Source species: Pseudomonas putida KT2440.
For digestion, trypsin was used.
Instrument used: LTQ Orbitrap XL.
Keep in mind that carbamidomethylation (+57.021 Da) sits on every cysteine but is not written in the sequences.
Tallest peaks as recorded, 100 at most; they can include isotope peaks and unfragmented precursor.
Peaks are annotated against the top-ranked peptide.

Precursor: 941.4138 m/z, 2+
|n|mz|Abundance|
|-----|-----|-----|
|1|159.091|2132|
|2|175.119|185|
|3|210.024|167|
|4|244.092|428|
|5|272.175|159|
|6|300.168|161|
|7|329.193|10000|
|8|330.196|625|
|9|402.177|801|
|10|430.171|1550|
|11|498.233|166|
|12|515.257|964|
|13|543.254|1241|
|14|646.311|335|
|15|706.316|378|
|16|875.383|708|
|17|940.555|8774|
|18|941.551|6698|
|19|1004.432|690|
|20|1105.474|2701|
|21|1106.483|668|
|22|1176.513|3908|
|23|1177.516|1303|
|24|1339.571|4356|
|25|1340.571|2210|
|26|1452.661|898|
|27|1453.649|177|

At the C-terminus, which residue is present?
Arginine, i.e. R.

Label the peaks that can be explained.
y1 +R (175.119), y3 +PG (329.193), y6 +TTD (646.311), y8 +ND (875.383), y9 +E (1004.432), y10 +T (1105.474), y11 +A (1176.513), y12 +Y (1339.571), y13 +L (1452.661), b3 +GGE (244.092), b4 +W (430.171), b5 +L (543.254), b6 +Y (706.316), a4 (402.177), a5 (515.257), WL-CO internal (272.175), WL internal (300.168), imm. W (159.091), y3 M+1 (330.196), y10 M+1 (1106.483), y11 M+1 (1177.516), y12 M+1 (1340.571)

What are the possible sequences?
#1 GGEWLYATENDTTDPGR (0.99)